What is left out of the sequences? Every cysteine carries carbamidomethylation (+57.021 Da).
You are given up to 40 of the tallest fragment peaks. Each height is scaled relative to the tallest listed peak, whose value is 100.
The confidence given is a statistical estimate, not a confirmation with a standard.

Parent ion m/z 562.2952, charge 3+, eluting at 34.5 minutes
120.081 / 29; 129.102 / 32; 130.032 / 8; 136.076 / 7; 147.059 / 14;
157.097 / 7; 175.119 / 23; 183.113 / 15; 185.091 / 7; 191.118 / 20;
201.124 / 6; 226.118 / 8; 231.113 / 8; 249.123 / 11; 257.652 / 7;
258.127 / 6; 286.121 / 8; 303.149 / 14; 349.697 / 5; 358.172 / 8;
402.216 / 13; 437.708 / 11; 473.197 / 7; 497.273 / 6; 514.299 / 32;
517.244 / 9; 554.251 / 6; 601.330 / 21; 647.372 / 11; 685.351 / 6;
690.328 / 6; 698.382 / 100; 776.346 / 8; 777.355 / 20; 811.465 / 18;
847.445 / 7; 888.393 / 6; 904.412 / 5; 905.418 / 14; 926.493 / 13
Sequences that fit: not identified

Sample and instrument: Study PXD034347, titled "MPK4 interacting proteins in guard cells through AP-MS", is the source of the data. Organism: Arabidopsis thaliana. Experimental condition: treatment: bait: anti-FLAG immunoprecipitation; extract: anti-FLAG immunoprecipitate. The digesting enzyme was trypsin. Measured on Q Exactive (HCD).